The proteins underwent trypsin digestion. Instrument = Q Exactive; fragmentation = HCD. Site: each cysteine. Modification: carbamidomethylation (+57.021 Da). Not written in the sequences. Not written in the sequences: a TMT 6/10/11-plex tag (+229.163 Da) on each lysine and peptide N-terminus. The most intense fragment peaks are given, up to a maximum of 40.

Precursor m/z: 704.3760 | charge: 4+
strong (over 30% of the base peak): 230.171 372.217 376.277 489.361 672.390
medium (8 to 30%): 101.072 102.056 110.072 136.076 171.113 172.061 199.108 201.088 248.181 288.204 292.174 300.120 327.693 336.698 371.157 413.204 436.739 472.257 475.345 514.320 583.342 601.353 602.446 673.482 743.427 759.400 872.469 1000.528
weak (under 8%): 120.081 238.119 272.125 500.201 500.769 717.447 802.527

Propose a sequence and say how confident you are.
{"AAAASAAEAGVPTPSADESEEALLK": "99%"}

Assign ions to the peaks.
{"immonium E": 102.056, "internal-PT-CO": 171.113, "internal-PT": 199.108, "internal-AE": 201.088, "intact tag": 230.171, "internal-AAE": 272.125, "internal-PSAD": 371.157, "y1": 376.277, "y2": 489.361, "internal-PSADE": 500.201, "b4": 514.320, "b5-H2O": 583.342, "b5": 601.353, "y3": 602.446, "b6": 672.390, "y4": 673.482, "b7": 743.427, "y12++": 759.400, "y5": 802.527, "b8": 872.469, "b10": 1000.528}